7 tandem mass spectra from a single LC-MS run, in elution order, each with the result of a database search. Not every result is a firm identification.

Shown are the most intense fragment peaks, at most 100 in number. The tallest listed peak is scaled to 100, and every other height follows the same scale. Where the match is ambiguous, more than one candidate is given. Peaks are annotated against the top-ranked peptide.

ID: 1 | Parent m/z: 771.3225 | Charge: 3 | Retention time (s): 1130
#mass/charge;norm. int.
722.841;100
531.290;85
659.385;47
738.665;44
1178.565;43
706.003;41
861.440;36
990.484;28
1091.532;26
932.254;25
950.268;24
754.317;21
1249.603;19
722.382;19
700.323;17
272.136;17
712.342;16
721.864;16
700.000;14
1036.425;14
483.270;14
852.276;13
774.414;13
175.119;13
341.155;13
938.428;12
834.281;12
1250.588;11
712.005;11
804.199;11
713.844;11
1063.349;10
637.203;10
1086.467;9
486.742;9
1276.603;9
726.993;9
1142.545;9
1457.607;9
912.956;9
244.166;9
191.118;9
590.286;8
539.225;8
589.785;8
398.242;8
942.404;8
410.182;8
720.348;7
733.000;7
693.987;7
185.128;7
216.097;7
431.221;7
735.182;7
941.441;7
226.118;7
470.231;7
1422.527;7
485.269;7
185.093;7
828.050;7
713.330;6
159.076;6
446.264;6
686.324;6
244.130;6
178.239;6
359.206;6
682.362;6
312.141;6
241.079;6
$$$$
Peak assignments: int(AS) at 159.08 | y1 at 175.12 | int(LA) at 185.13 | int(SQ) at 216.10 | int(DK) at 244.13 | b2 at 272.14 | b3-H3PO4 at 341.16 | y8 2+ at 431.22 | y9-H2O 2+ at 486.74 | y5 at 531.29 | y11 2+ at 589.79 | y11 2+ iso1 at 590.29 | b5-H3PO4 at 637.20 | y6 at 659.39 | b5 at 735.18 | p-H3PO4 3+ at 738.67 | y7 at 774.41 | b6-H2O at 804.20 | y8 at 861.44 | b7-H2O at 932.25 | b7 at 950.27 | y9 at 990.48 | b8 at 1063.35 | y10 at 1091.53 | y11 at 1178.57 | y12 at 1249.60
First choice: RDS(+79.97)S(+79.97)ESQLASTESDKPTTGR, probability 98%
Mods: phosphorylation on S3 and phosphorylation on S4
Protein's organism: Mus musculus

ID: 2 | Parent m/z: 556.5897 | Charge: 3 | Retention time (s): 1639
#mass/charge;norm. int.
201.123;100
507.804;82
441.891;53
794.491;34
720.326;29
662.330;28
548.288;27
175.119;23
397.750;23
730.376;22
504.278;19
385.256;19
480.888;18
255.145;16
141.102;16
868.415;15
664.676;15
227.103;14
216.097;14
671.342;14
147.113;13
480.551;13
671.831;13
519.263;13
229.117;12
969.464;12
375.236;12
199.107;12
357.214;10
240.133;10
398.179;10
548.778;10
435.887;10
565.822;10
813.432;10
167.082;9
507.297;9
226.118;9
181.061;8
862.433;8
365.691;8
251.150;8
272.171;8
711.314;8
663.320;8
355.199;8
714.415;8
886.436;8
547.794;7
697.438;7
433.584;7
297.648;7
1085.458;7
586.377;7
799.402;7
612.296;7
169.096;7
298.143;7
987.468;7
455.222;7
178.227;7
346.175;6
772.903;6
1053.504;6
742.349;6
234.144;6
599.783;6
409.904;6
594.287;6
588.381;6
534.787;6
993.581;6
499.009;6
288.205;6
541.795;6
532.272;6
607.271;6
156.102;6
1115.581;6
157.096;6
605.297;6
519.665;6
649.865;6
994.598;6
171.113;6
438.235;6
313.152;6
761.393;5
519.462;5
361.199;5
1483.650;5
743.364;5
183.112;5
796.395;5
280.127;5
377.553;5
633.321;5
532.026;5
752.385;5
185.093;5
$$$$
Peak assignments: y1 at 175.12 | a2 at 201.12 | b2 at 229.12 | y2 at 288.21 | int(PEK) at 355.20 | y6 2+ at 365.69 | y3 at 375.24 | b4 at 455.22 | y12 3+ at 480.55 | y12 3+ iso1 at 480.89 | y4 at 504.28 | y10 2+ at 607.27 | y5 at 633.32 | y12-H3PO4 2+ at 671.34 | y12-H2O 2+ at 711.31 | y12 2+ at 720.33 | y6 at 730.38 | y7-H3PO4 at 799.40 | y8-H3PO4 at 886.44 | y9-H3PO4 at 987.47 | y9 at 1085.46 | y10-H3PO4 at 1115.58
First choice: DIPEKTSS(+79.97)PEESIR, probability 90% or DIPEKTS(+79.97)SPEESIR, probability 10%
The peaks do not settle the modification site.
Mods: phosphorylation on S8
Protein's organism: Mus musculus

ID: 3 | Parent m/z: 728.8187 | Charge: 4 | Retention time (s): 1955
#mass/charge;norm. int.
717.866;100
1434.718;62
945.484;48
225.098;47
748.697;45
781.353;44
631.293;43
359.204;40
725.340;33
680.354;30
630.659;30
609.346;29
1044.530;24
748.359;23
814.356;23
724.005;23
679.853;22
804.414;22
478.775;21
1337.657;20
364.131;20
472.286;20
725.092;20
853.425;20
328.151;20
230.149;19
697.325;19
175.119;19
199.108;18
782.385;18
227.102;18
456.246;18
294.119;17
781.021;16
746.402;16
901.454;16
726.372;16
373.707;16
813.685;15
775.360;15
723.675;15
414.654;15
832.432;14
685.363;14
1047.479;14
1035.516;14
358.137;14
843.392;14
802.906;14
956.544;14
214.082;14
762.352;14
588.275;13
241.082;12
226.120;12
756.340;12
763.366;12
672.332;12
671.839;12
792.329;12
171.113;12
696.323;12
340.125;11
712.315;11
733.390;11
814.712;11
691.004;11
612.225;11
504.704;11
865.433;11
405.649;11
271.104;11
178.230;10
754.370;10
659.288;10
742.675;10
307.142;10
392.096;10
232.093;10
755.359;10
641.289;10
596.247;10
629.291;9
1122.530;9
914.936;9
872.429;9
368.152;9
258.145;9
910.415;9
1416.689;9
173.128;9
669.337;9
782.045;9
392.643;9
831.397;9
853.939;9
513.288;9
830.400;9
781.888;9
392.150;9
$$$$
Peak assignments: y1 at 175.12 | b3-H2O at 214.08 | b3 at 232.09 | b4-H2O at 271.10 | b5-H2O at 358.14 | y3 at 359.20 | y6 2+ at 373.71 | y4 at 472.29 | y8 2+ at 478.78 | y9-H3PO4 2+ at 513.29 | y5 at 609.35 | y6 at 746.40 | y8 at 956.54
First choice: SGSGSVGNGSSRYS(+79.97)PSQNS(+79.97)PIHHIPSR, probability 45% or SGSGS(+79.97)VGNGSSRYSPSQNS(+79.97)PIHHIPSR, probability 10% or SGSGSVGNGSS(+79.97)RYSPSQNS(+79.97)PIHHIPSR, probability 10% or SGSGSVGNGS(+79.97)SRYSPSQNS(+79.97)PIHHIPSR, probability 10% or another sequence or form, probability 25%
The peaks do not settle the modification site.

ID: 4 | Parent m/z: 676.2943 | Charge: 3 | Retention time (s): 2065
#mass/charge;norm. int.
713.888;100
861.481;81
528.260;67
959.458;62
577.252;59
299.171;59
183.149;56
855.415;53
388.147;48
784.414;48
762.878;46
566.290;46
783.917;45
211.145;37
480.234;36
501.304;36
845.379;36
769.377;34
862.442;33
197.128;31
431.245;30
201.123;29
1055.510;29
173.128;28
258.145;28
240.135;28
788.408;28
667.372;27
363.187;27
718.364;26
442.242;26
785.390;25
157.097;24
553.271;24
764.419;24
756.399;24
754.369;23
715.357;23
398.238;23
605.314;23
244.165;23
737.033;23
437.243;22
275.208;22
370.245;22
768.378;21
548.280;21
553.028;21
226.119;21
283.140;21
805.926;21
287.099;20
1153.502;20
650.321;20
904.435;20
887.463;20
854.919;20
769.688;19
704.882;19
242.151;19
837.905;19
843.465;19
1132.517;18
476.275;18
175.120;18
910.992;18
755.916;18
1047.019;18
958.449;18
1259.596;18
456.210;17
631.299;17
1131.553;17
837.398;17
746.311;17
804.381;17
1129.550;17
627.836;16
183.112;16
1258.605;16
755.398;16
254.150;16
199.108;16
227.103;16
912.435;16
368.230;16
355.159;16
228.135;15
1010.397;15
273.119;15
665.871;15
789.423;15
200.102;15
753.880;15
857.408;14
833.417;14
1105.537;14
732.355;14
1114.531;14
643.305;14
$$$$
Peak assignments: y2-H2O at 258.15 | y3 at 363.19 | b4-H3PO4 at 442.24 | b9-H3PO4 2+ at 456.21 | y4 at 476.28 | y5 at 605.31 | y6 at 768.38 | y7-H2O at 837.40 | y7 at 855.42 | y10 at 1132.52
First choice: TTRT(+79.97)PEEGGYSYEISEK, probability 45% or T(+79.97)TRTPEEGGYSYEISEK, probability 35% or TT(+79.97)RTPEEGGYSYEISEK, probability 10%
The peaks do not settle the modification site.
Protein's organism: Mus musculus

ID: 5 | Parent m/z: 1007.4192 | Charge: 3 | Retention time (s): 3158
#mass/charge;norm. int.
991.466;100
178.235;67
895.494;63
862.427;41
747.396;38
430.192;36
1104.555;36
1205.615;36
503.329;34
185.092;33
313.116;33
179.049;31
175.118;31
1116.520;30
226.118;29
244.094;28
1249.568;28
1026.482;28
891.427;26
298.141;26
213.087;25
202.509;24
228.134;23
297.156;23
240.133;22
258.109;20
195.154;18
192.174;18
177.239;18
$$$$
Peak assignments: y1 at 175.12 | b3-H2O at 244.09 | b5-H2O at 430.19 | y4 at 503.33 | y6 at 747.40 | y7 at 862.43 | y8 at 991.47 | y9 at 1104.56 | y10 at 1205.62
First choice: SSSSVQLMES(+79.97)S(+79.97)ESTNTTIEDEDTKVR, probability 5% or SSSSVQLMES(+79.97)SES(+79.97)TNTTIEDEDTKVR, probability 5% or SSSSVQLMESS(+79.97)ES(+79.97)TNTTIEDEDTKVR, probability 5% or SSSS(+79.97)VQLMES(+79.97)SESTNTTIEDEDTKVR, probability 5% or another sequence or form, probability 80%
The peaks do not settle the modification site.

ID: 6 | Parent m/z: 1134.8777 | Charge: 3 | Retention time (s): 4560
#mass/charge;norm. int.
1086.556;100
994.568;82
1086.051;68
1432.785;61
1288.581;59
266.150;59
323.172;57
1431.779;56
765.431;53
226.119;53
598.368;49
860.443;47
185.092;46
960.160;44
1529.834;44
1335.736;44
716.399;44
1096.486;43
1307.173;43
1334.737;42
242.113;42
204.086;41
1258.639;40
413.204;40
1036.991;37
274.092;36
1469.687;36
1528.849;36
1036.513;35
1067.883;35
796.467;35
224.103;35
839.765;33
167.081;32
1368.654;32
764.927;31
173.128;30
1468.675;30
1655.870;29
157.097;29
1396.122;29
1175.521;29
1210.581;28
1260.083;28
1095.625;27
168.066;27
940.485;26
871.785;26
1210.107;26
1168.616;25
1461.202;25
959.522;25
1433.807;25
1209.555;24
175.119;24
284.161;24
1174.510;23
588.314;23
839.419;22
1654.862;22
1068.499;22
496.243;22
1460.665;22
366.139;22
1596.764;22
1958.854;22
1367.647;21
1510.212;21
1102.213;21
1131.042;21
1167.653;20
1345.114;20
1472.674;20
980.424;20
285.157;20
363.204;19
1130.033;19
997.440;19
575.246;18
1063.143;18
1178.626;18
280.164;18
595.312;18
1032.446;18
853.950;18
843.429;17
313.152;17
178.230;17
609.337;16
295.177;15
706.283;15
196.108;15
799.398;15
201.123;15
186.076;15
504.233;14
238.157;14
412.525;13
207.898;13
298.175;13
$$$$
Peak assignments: a2 at 173.13 | y1 at 175.12 | b2 at 201.12 | b3-H2O at 280.16 | b3 at 298.18 | y4-NH3 at 504.23 | b6-H2O at 595.31 | y9 at 1096.49 | y10 at 1209.56 | y22 2+ at 1260.08 | y23 2+ at 1288.58 | y24 2+ at 1345.11 | y12 at 1367.65 | y12 iso1 at 1368.65 | y13 at 1468.68 | y13 iso1 at 1469.69 | y14 at 1596.76 | y17 at 1958.85
First choice: SLPSVETLGC(+57.02)TSVIC(+57.02)SDKTGTLTTNQMSVC(+57.02)R, probability 90%
Mods: carbamidomethylation on C10, carbamidomethylation on C15 and carbamidomethylation on C30

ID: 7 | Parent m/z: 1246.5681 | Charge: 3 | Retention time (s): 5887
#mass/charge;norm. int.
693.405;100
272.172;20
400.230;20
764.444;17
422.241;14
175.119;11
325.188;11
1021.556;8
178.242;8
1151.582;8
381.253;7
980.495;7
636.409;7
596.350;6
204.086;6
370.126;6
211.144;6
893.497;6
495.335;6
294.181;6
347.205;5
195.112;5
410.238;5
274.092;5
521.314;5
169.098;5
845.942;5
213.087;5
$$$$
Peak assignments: int(AP) at 169.10 | y1 at 175.12 | int(PP) at 195.11 | int(PL) at 211.14 | y2 at 272.17 | int(PPV) at 294.18 | int(NPL) at 325.19 | y6 2+ at 347.21 | int(PLIG) at 381.25 | y3 at 400.23 | b4 at 410.24 | int(PPVQ) at 422.24 | y5 at 596.35 | b6 at 636.41 | y6 at 693.41 | y7 at 764.44 | y9 at 1021.56
First choice: VVNPLIGLLGEYGGDS(+79.97)DYEEEEEEEQAPPVQPR, probability 65% or VVNPLIGLLGEYGGDSDY(+79.97)EEEEEEEQAPPVQPR, probability 10% or VVNPLIGLLGEY(+79.97)GGDSDYEEEEEEEQAPPVQPR, probability 10%
The peaks do not settle the modification site.
Protein's organism: Mus musculus

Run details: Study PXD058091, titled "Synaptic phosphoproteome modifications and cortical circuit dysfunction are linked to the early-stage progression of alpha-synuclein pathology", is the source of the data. This sample is of Mus musculus origin. The sample: strain: C57; material: sensorimotor cortex homogenate; treatment: alpha-synuclein preformed fibrils; time: 3 months post-injection; extract: phosphopeptide enrichment (PolyMAC). Digestion of the proteins employed trypsin. Acquired on Orbitrap Fusion Lumos with HCD.